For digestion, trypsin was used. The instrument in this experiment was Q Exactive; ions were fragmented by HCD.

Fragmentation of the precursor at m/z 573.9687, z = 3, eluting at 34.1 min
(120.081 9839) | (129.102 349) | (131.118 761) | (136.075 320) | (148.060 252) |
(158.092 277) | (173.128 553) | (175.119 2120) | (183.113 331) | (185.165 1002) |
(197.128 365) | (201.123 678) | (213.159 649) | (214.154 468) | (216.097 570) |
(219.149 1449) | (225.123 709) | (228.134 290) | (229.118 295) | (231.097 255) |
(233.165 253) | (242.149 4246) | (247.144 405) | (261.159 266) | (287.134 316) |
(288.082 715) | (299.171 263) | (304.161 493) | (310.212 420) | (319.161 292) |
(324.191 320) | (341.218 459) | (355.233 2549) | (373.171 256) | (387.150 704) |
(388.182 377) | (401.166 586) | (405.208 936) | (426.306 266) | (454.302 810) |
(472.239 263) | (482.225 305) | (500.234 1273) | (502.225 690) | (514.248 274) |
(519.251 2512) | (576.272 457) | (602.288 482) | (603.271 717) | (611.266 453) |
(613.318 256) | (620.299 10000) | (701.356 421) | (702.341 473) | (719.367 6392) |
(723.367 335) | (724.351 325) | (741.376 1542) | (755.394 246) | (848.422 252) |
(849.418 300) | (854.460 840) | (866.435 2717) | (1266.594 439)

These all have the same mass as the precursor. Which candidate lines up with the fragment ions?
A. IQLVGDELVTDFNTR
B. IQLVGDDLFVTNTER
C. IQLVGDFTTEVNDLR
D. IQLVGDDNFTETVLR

IQLVGDDLFVTNTER, choice B.

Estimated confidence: 0.99
Fragment assignments:
620.299	y(5)
120.081	immonium F
719.367	y(6)
242.149	b(2)
866.435	y(7)
355.233	b(3)
519.251	y(4)
175.119	y(1)
741.376	b(7)
219.149	int. FV-CO
185.165	int. LV-CO
405.208	y(3)
854.460	b(8)
454.302	b(4)
603.271	y(5)-NH3
288.082	int. GDD
225.123	b(2)-NH3
387.150	int. VGDD
502.225	y(4)-NH3
201.123	int. VT
213.159	int. LV
401.166	int. GDDL
216.097	int. TN
173.128	int. VT-CO
304.161	y(2)
602.288	y(5)-H2O
702.341	y(6)-NH3
214.154	a(2)
341.218	int. QLV
1266.594	y(11)
701.356	y(6)-H2O
247.144	int. FV
388.182	y(3)-NH3
723.367	b(7)-H2O
183.113	int. VT-H2O
724.351	b(7)-NH3
287.134	y(2)-NH3
229.118	int. DL
158.092	y(1)-NH3
261.159	int. LF
426.306	a(4)
231.097	int. TE
233.165	int. LF-CO
848.422	y(7)-H2O